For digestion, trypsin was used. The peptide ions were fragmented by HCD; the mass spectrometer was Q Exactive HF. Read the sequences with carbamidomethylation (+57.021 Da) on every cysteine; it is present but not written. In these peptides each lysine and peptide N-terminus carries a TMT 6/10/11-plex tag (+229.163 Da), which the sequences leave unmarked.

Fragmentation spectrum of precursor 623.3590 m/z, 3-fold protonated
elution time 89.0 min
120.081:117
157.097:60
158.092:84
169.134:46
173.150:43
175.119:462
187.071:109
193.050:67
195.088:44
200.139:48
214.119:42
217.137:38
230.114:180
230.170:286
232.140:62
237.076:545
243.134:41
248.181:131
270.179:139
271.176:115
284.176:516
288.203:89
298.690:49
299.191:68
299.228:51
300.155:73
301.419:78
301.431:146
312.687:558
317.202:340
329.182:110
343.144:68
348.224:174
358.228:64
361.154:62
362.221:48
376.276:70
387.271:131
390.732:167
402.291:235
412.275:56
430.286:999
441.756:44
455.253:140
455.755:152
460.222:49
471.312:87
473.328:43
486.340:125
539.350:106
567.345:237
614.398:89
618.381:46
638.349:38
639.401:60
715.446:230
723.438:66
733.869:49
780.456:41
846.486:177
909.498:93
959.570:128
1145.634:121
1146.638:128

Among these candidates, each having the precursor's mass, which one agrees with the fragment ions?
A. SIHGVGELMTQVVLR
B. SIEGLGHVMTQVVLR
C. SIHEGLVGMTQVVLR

Answer: A
Ion types: b and y; matched: 21 for A, 10 for B and 12 for C.

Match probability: 0.99
Peak identities:
internal GV: 157.097
y1-NH3: 158.092
y1: 175.119
internal GE: 187.071
internal HG: 195.088
internal GVG: 214.119
internal TQ: 230.114
tag ion: 230.170
internal EL: 243.134
y2-NH3: 271.176
b3^2: 284.176
y2: 288.203
y5-NH3^2: 299.191
internal GEL: 300.155
b4^2: 312.687
b1: 317.202
internal TQV: 329.182
internal MTQ-H2O: 343.144
y6^2: 358.228
internal MTQ: 361.154
b5^2: 362.221
y3: 387.271
b6^2: 390.732
a2: 402.291
b2-H2O: 412.275
b2: 430.286
b7^2: 455.253
b7^2 13C: 455.755
internal MTQV: 460.222
y4: 486.340
a3: 539.350
b3: 567.345
y5: 614.398
y6: 715.446
b5: 723.438
b6: 780.456
y7: 846.486
b7: 909.498
y8: 959.570
y10: 1145.634
y10 13C: 1146.638